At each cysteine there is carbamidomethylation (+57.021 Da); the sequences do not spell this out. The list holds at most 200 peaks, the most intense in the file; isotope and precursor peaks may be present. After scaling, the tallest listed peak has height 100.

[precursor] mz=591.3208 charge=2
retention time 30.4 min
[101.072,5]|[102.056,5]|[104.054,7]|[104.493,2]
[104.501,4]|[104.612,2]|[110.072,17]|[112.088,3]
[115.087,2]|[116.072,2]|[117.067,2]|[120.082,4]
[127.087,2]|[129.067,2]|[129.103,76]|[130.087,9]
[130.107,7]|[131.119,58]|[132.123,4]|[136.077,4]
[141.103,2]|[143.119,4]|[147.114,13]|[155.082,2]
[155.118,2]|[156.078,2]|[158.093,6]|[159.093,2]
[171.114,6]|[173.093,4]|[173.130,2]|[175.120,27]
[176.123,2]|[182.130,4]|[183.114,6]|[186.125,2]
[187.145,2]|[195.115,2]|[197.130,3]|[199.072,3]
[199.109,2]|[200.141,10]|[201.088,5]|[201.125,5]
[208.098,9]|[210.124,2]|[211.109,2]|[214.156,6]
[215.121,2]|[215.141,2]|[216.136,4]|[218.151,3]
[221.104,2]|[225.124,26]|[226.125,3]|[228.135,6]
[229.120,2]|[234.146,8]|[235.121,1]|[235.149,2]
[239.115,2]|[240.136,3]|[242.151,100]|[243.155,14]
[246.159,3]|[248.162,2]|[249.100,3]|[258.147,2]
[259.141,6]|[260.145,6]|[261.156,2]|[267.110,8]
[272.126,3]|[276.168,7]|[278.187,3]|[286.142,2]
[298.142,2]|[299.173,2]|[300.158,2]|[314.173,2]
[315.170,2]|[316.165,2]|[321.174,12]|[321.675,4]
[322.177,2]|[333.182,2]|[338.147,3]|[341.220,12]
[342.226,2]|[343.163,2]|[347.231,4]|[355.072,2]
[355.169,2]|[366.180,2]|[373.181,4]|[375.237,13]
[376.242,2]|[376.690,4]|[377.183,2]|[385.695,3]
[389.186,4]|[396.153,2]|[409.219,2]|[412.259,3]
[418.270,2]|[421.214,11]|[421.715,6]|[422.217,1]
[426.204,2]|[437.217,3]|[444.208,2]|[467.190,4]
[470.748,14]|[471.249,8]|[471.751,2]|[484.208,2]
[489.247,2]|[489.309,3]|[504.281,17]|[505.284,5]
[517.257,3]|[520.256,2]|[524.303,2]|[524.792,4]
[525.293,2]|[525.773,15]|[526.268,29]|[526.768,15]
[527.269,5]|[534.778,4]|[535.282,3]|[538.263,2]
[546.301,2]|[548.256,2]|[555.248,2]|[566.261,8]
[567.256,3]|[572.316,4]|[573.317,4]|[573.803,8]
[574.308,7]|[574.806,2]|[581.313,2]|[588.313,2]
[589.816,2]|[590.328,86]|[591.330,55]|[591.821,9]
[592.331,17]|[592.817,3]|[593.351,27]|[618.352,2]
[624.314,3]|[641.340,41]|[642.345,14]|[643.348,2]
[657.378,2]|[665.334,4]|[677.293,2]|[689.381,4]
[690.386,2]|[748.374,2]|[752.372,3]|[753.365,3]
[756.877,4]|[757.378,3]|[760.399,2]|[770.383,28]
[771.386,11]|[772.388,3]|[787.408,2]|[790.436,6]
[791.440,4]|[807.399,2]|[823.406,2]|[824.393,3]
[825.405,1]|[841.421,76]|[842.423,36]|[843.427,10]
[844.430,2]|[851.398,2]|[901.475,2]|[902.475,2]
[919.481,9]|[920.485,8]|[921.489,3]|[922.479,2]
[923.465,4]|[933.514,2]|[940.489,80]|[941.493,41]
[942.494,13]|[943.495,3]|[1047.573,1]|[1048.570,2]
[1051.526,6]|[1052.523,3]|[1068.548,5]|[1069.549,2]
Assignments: 101.07 = immonium Q, 102.06 = immonium E, 110.07 = immonium H, 112.09 = immonium R-NH3, 143.12 = int VA-CO, 158.09 = y1-NH3+, 171.11 = int VA, 173.09 = int AE-CO, 173.13 = int VT-CO, 175.12 = y1+, 176.12 = y1+ iso1, 183.11 = int VT-H2O, 200.14 = int QV-CO, 201.09 = int AE, 201.13 = int VT, 211.11 = int EV-H2O, 214.16 = a2+, 225.12 = b2-NH3+, 226.13 = b2-NH3+ iso1, 228.14 = int QV, 229.12 = int EV, 239.12 = int EH-CO, 242.15 = b2+, 243.16 = b2+ iso1, 249.10 = int EH-H2O, 259.14 = y2-NH3+, 267.11 = int EH, 276.17 = y2+, 299.17 = int QVA, 300.16 = int VAE, 321.17 = y5++, 321.68 = y5++ iso1, 322.18 = y5++ iso2, 338.15 = int AEH, 341.22 = b3+, 342.23 = b3+ iso1, 366.18 = int HEV, 375.24 = y3+, 376.24 = y3+ iso1, 376.69 = y6-H2O++, 377.18 = y6-NH3++, 385.70 = y6++, 396.15 = int EHE, 412.26 = b4+, 421.21 = y7++, 421.72 = y7++ iso1, 422.22 = y7++ iso2, 437.22 = int VAEH, 467.19 = int AEHE, 470.75 = y8++, 471.25 = y8++ iso1, 471.75 = y8++ iso2, 504.28 = y4+, 505.28 = y4+ iso1, 525.77 = y9-H2O++, 526.27 = y9-NH3++, 526.77 = y9-NH3++ iso1, 527.27 = y9-NH3++ iso2, 534.78 = y9++, 535.28 = y9++ iso1, 624.31 = y5-NH3+, 641.34 = y5+, 642.35 = y5+ iso1, 643.35 = y5+ iso2, 752.37 = y6-H2O+, 770.38 = y6+, 771.39 = y6+ iso1, 772.39 = y6+ iso2, 807.40 = b7+, 823.41 = y7-H2O+, 824.39 = y7-NH3+, 841.42 = y7+, 842.42 = y7+ iso1, 843.43 = y7+ iso2, 844.43 = y7+ iso3, 922.48 = y8-H2O+, 923.47 = y8-NH3+, 940.49 = y8+, 941.49 = y8+ iso1, 942.49 = y8+ iso2, 943.50 = y8+ iso3, 1051.53 = y9-NH3+, 1052.52 = y9-NH3+ iso1, 1068.55 = y9+, 1069.55 = y9+ iso1
Match: LQVAEHEVTR [99%]
Mods: none; Theoretical neutral mass: 1180.6200 Da; Precursor mass error: +5.9 ppm; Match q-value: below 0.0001; Protein: 37S ribosomal protein MRP2, mitochondrial (MRP2, Q5AJZ7); Organism: Candida albicans; Observed mass: 1180.627 Da
Further peaks fit a co-eluting peptide: MKETAEAALSK/2 at m/z 589.81, with 147.11 = y1+, 234.15 = y2+, 260.15 = b2+, 347.23 = y3+, 389.19 = b3+, 418.27 = y4+, 489.31 = y5+, 618.35 = y6+, 790.44 = y8+, 919.48 = y9+, 1047.57 = y10+

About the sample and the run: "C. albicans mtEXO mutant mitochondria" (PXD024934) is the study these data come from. The sample under study is from Candida albicans. The sample: material: isolated mitochondria; extract: FASP trypsin digest. Cleavage enzyme: trypsin. Run on LTQ Orbitrap Elite, fragmented with HCD.